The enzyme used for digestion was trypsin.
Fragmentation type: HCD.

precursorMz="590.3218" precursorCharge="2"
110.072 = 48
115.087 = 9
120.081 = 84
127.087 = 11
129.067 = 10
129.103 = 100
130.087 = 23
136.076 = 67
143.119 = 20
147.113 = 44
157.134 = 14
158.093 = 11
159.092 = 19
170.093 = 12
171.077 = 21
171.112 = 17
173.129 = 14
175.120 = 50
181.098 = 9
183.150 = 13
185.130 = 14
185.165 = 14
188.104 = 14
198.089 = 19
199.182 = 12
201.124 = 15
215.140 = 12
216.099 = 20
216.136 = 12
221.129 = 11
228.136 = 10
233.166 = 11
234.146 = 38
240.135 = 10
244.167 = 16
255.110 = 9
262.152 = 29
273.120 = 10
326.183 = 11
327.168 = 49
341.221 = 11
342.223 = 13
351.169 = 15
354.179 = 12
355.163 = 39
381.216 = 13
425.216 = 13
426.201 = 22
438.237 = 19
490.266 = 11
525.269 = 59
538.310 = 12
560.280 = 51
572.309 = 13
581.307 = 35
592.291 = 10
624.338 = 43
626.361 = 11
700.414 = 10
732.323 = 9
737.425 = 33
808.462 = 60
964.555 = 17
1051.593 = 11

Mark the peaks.
147.113 = y1 +K, 234.146 = y2 +S, 381.216 = y3 +F, 438.237 = y4 +G, 525.269 = y5 +S, 624.338 = y6 +V, 737.425 = y7 +L, 808.462 = y8 +A, 964.555 = y10 +GV, 1051.593 = y11 +S, 216.099 = b2 +QS, 273.120 = b3 +G, 129.103 = y1-H2O, 130.087 = y1-NH3, 216.136 = y2-H2O, 198.089 = b2-H2O, 255.110 = b3-H2O, 354.179 = b4-H2O, 355.163 = b4-NH3, 425.216 = b5-H2O, 426.201 = b5-NH3, 188.104 = a2, 143.119 = int(VA-CO), 157.134 = int(AL-CO), 171.112 = int(VA), 185.130 = int(AL), 228.136 = int(GVA), 341.221 = int(GVAL), 120.081 = imm. F

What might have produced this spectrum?
QSGVALVSGFSK
P(correct): 0.99
Could also be: none in contention